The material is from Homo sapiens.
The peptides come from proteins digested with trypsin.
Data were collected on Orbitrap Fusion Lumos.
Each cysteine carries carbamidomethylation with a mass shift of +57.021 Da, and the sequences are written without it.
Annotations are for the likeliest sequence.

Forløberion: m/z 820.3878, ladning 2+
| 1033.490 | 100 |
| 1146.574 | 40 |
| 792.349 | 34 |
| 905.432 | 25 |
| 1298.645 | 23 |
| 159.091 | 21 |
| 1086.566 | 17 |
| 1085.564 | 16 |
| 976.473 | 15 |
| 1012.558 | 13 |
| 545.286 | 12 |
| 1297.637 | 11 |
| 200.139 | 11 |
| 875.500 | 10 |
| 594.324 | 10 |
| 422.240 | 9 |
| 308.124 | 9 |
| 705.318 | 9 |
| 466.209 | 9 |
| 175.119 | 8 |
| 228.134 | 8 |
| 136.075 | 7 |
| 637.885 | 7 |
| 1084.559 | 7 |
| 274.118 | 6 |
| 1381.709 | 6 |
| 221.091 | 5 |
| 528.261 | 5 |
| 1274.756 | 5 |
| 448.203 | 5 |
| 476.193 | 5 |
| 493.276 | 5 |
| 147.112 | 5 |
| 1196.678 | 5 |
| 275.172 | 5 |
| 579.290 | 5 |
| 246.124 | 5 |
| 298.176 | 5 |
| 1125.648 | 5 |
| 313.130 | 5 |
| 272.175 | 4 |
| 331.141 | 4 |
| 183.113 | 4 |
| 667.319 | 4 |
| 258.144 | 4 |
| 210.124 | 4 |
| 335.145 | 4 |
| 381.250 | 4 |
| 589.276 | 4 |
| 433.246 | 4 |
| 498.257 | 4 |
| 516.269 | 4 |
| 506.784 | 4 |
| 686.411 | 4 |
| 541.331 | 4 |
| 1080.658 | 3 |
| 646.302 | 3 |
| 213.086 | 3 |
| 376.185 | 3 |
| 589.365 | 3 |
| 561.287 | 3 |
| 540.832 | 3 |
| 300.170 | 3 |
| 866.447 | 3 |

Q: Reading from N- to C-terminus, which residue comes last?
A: It is arginine (R).

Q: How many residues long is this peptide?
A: It has 14 residues.

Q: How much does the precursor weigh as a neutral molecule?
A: Neutral mass = 2 × (m/z − 1.00728) = 1638.761 Da.

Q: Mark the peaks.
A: 175.119 = y1 +R, 335.145 = y2 +C, 545.286 = y4 +PI, 705.318 = y5 +C, 792.349 = y6 +S, 905.432 = y7 +I, 976.473 = y8 +A, 1033.490 = y9 +G, 1146.574 = y10 +L, 221.091 = b2 +YG, 308.124 = b3 +S, 528.261 = y4-NH3, 476.193 = b4-H2O, 589.276 = b5-H2O, 646.302 = b6-H2O, 246.124 = SW-CO internal, 272.175 = WL-CO internal, 274.118 = SW internal, 300.170 = WL internal, 313.130 = GSW-H2O internal, 331.141 = GSW internal, 136.075 = immonium Y, 159.091 = immonium W

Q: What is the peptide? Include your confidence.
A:
- YGSWLGAISCPICR	very strong
Likely also present: TTIEAIHGLMSQVIK, 2+, precursor 820.95. Ions: 147.112 = y1, 516.269 = b5, 875.500 = y8, 1012.558 = y9, 1125.648 = y10, 1196.678 = y11, 1381.709 = b13